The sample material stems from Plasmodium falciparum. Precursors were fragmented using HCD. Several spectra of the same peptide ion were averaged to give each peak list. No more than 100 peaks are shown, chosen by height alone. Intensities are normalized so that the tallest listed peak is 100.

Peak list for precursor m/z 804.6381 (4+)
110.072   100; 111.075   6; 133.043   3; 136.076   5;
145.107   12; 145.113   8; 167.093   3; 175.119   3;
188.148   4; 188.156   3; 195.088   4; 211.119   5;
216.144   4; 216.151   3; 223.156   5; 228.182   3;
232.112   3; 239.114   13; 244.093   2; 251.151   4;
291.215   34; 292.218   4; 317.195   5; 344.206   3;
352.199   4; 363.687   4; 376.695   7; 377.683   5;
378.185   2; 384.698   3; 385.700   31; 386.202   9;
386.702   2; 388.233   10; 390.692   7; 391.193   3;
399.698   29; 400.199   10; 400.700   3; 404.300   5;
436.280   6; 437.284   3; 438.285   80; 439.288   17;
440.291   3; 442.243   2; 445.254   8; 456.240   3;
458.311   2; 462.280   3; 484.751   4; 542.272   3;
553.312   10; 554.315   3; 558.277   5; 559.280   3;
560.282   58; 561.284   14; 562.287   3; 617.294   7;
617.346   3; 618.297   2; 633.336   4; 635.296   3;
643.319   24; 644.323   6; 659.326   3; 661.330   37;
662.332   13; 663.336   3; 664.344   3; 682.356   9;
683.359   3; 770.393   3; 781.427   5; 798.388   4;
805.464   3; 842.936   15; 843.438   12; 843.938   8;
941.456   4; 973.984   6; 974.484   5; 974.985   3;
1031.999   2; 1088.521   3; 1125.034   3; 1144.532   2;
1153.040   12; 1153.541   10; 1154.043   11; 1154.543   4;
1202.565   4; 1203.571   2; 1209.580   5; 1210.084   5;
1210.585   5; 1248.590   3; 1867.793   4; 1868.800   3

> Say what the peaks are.
291.215: y1+, 438.285: y2+, 553.312: y3+, 682.356: y4+, 781.427: y5+, 941.456: y6+, 1088.521: y7+, 1202.565: y8+, 842.936: y12++, 973.984: y14++, 1153.040: y18++, 1209.580: y19++, 317.195: b2+, 388.233: b3+, 445.254: b4+, 560.282: b5+, 661.330: b6+, 798.388: b7+, 399.698: b7++, 456.240: b8++, 484.751: b9++, 635.296: b12++, 664.344: y4-H2O+, 1144.532: y18-NH3++, 542.272: b5-H2O+, 643.319: b6-H2O+, 390.692: b7-H2O++, 633.336: a6+, 770.393: a7+, 211.119: TH-CO internal, 223.156: HL-CO internal, 239.114: TH internal, 244.093: AGD internal, 251.151: HL internal, 352.199: THL internal, 110.072: imm H, 133.043: imm C(cam), 145.107: intact tag, 111.075: imm H iso1, 292.218: y1+ iso1, 391.193: b7-H2O++ iso1, 400.199: b7++ iso1, 400.700: b7++ iso2, 439.288: y2+ iso1, 440.291: y2+ iso2, 554.315: y3+ iso1, 561.284: b5+ iso1, 562.287: b5+ iso2, 644.323: b6-H2O+ iso1, 662.332: b6+ iso1, 663.336: b6+ iso2, 683.359: y4+ iso1, 843.438: y12++ iso1, 843.938: y12++ iso2, 974.484: y14++ iso1, 974.985: y14++ iso2, 1153.541: y18++ iso1, 1154.043: y18++ iso2, 1154.543: y18++ iso3, 1203.571: y8+ iso1, 1210.084: y19++ iso1, 1210.585: y19++ iso2

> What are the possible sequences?
1. [iTRAQ4plex]-ATAGDTHLGGEDFDNRLVNFC[Carbamidomethyl]VEDFK[iTRAQ4plex] | near certain, 99%

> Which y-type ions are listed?
y1, y2, y3, y4, y5, y6, y7, y8, y12, y14, y18 and y19.

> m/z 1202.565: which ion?
Ion y8+ is the peak at m/z 1202.565: the last 8 residues (NFCVEDFK), charge 1+.

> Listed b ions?
b2, b3, b4, b5, b6, b7, b8, b9 and b12.